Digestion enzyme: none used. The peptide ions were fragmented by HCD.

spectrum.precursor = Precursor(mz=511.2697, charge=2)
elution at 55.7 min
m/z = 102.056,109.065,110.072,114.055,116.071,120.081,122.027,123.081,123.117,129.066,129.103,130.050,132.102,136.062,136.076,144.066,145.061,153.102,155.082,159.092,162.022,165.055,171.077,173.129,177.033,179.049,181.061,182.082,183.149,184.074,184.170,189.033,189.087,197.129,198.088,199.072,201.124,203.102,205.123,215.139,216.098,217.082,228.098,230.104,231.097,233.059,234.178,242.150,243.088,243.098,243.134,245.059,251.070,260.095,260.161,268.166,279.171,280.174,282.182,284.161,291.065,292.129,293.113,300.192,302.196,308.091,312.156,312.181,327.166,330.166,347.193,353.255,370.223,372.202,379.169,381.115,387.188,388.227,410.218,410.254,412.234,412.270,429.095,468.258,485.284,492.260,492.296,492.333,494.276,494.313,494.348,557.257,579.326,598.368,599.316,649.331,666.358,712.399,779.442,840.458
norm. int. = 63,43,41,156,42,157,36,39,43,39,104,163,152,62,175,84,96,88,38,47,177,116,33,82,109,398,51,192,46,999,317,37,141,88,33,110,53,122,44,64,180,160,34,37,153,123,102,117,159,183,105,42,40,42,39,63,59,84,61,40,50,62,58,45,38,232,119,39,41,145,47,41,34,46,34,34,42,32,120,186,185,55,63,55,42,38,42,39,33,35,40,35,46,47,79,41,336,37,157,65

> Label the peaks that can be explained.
[(182.082, "y1"), (579.326, "y4"), (666.358, "y5"), (779.442, "y6"), (114.055, "b1"), (243.098, "b2"), (599.316, "b5"), (712.399, "b6"), (840.458, "b7"), (292.129, "y2-18"), (293.113, "y2-17"), (649.331, "y5-17"), (102.056, "E immonium"), (136.076, "Y immonium")]

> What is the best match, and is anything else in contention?
(+42.01)-AEISRIQY
Estimated confidence: very strong
Alternatives: none in contention